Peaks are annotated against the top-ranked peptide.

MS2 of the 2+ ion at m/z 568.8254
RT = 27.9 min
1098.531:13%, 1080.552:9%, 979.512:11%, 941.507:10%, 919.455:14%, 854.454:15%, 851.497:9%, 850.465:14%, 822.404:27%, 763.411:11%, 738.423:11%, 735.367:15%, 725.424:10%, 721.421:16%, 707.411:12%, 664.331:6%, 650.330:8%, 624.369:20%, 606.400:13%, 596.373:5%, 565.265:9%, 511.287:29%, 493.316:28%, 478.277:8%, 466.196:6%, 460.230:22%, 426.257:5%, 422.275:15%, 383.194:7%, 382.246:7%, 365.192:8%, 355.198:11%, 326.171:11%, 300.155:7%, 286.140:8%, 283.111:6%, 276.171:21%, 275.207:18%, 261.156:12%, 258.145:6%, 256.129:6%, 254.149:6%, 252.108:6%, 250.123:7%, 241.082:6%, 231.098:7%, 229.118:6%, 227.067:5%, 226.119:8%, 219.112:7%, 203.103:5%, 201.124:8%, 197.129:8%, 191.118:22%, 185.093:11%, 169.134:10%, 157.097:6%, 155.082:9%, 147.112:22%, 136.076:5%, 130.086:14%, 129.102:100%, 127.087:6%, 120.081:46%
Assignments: y1-H2O+ (129.102) | y1+ (147.112) | y1-NH3+ (130.086) | y2+ (261.156) | b7+ (763.411) | y6+ (738.423) | y7+ (851.497) | b6+ (650.330) | b3+ (286.140) | a3+ (258.145) | y7++ (426.257)
Interpretation: DGIIHNIINK
Confidence in the match: 0.75
Alternatives: DGLLGSRYKK (0.15)
Another sequence also explains some of the peaks.
Precursor neutral mass: 1135.636 Da
Probable second peptide in the scan: KGPVELTEEDIAFKK, charge 3, m/z 568.65; its peaks: y2+ (275.207) | b4+ (382.246) | y3+ (422.275) | y4+ (493.316) | b5+ (511.287) | y5+ (606.400) | b6+ (624.369) | y6+ (721.421) | b7+ (725.424) | y7+ (850.465) | y8+ (979.512) | y9+ (1080.552) | b10+ (1098.531)

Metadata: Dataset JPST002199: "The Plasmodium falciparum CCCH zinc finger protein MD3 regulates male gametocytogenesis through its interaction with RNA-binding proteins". Recorded for this sample: organism: Plasmodium falciparum. Cleavage enzyme: trypsin. Note that fragmentation was by HCD.